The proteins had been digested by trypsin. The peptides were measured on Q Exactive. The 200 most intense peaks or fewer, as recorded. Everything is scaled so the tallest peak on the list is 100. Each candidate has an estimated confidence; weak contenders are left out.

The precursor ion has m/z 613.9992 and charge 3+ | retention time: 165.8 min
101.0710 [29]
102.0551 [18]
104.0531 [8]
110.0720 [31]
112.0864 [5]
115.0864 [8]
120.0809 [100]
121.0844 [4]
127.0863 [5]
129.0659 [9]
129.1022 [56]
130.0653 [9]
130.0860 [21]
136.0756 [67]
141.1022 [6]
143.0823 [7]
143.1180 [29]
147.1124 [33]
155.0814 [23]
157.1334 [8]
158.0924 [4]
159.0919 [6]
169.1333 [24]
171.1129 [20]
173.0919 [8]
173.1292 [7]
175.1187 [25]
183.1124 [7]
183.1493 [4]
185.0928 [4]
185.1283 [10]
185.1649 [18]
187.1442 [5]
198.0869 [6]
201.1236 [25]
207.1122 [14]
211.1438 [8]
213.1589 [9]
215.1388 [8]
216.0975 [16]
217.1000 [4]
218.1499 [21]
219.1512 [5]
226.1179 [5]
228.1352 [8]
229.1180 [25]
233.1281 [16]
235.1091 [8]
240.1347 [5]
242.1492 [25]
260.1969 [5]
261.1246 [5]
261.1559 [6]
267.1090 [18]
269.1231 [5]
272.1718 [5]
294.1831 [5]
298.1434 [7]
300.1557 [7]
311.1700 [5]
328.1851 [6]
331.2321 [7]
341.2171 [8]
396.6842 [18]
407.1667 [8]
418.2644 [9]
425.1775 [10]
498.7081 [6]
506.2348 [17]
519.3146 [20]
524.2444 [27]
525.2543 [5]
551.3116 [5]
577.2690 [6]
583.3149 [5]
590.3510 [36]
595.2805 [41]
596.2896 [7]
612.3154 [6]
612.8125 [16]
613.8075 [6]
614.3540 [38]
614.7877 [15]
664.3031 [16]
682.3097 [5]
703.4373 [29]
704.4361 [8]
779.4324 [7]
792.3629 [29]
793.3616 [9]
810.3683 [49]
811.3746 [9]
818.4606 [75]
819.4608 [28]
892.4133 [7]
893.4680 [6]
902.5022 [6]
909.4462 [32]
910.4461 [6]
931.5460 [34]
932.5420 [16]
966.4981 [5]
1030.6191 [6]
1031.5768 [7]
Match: not identified